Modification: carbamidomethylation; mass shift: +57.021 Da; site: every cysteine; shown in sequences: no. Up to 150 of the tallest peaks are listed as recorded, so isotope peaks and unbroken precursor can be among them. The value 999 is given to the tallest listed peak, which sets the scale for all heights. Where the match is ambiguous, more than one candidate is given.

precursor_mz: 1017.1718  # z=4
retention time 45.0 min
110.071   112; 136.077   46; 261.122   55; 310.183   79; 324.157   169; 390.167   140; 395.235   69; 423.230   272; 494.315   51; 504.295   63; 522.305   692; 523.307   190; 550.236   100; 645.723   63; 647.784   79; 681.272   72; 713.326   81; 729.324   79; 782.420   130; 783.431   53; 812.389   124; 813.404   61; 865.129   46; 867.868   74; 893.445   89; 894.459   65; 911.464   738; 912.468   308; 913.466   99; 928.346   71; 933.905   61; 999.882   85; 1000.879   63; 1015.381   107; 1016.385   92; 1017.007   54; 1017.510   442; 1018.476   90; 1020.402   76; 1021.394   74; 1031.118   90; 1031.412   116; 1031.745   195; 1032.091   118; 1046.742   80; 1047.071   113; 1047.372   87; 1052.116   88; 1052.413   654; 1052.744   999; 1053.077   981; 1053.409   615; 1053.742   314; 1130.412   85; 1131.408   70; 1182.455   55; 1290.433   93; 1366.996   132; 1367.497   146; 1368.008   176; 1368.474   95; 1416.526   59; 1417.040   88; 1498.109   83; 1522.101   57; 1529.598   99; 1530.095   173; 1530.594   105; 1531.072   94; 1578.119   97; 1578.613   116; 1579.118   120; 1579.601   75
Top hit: HSVVVPYEPPEVGSDCTTIHYNYMCN(+0.98)SSCMGGM(+15.99)NR - 0.85
Elemental formula: C168H253N47O59S6; Bond coverage: 14 of 34; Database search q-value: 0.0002; Protein match: Cellular tumor antigen p53 (TP53, P04637); Neutral mass: 4064.658 Da
Peaks accounted for: 110.071 [imm(H)], 136.077 [imm(Y)], 261.122 [internal PY], 310.183 [b6(2+)], 324.157 [internal EPP], 390.167 [internal PYE], 423.230 [b4], 504.295 [b5-H2O], 522.305 [b5], 523.307 [b5 iso1], 550.236 [y5], 645.723 [y11(2+)], 681.272 [y6], 782.420 [b7], 893.445 [b8-H2O], 911.464 [b8], 912.468 [b8 iso1], 913.466 [b8 iso2], 928.346 [y8], 1015.381 [y9], 1016.385 [y9 iso1], 1052.413 [y27(3+)], 1052.744 [y27(3+) iso1], 1053.077 [y27(3+) iso2], 1053.409 [y27(3+) iso3], 1130.412 [y10], 1131.408 [y10 iso1], 1290.433 [y11], 1366.996 [y23(2+)], 1367.497 [y23(2+) iso1], 1368.008 [y23(2+) iso2], 1416.526 [y24(2+)], 1417.040 [y24(2+) iso1], 1529.598 [y26(2+)], 1530.095 [y26(2+) iso1], 1530.594 [y26(2+) iso2], 1578.119 [y27(2+)], 1578.613 [y27(2+) iso1], 1579.118 [y27(2+) iso2]

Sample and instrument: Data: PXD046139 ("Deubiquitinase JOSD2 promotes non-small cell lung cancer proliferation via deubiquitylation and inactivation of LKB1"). Taxon: Homo sapiens. Sample details: material: cell lysate affinity pull-down. The digestion used trypsin. For these measurements the instrument was Q Exactive Plus and fragmentation was done by HCD.